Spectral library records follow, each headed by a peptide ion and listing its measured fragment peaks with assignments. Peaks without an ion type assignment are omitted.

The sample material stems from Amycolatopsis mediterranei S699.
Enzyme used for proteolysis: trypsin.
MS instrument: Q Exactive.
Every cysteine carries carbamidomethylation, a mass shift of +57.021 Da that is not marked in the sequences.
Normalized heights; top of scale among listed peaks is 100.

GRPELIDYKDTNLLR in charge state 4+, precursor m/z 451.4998
mass=175.119, intensity=13.5, label=y1+
mass=288.202, intensity=17.9, label=y2+
mass=430.252, intensity=15.2, label=y7++
mass=440.226, intensity=100.0, label=b4+
mass=511.785, intensity=38.0, label=y8++
mass=525.314, intensity=20.9, label=a5+
mass=553.312, intensity=85.5, label=b5+
mass=569.297, intensity=36.7, label=y9++
mass=616.368, intensity=15.2, label=y5+
mass=731.403, intensity=66.9, label=y6+
mass=859.503, intensity=19.2, label=y7+
Assignment confidence: 99%

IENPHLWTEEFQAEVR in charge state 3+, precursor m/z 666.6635
mass=175.119, intensity=30.5, label=y1+
mass=215.139, intensity=67.9, label=a2+
mass=223.156, intensity=8.7, label=internal HL-CO
mass=235.119, intensity=25.0, label=internal PH
mass=243.134, intensity=53.4, label=b2+
mass=249.123, intensity=37.6, label=internal EF-CO
mass=251.150, intensity=23.0, label=internal HL
mass=274.186, intensity=51.5, label=y2+
mass=276.134, intensity=11.8, label=internal FQ
mass=277.117, intensity=48.4, label=internal EF
mass=292.660, intensity=9.7, label=y5-H2O++
mass=349.162, intensity=8.5, label=internal NPH
mass=357.178, intensity=17.5, label=b3+
mass=375.200, intensity=9.2, label=y6++
mass=403.228, intensity=25.9, label=y3+
mass=474.266, intensity=100.0, label=y4+
mass=478.203, intensity=8.5, label=internal ENPH
mass=563.293, intensity=10.6, label=a5+
mass=584.315, intensity=12.3, label=y5-H2O+
mass=585.297, intensity=22.9, label=y5-NH3+
mass=591.284, intensity=28.3, label=b5+
mass=602.325, intensity=94.8, label=y5+
mass=704.371, intensity=26.8, label=b6+
mass=749.392, intensity=83.5, label=y6+
mass=764.368, intensity=9.6, label=y12-NH3++
mass=772.877, intensity=27.7, label=y12++
mass=821.396, intensity=13.6, label=y13++
mass=878.431, intensity=61.6, label=y7+
mass=890.454, intensity=18.3, label=b7+
mass=933.934, intensity=11.4, label=y15-H2O++
mass=942.947, intensity=14.7, label=y15++
mass=973.482, intensity=11.2, label=b8-H2O+
mass=991.493, intensity=9.8, label=b8+
mass=1007.474, intensity=36.6, label=y8+
mass=1108.525, intensity=30.5, label=y9+
mass=1120.528, intensity=14.1, label=b9+
mass=1249.584, intensity=33.0, label=b10+
mass=1294.601, intensity=47.9, label=y10+
mass=1407.696, intensity=26.0, label=y11+
Assignment confidence: 99%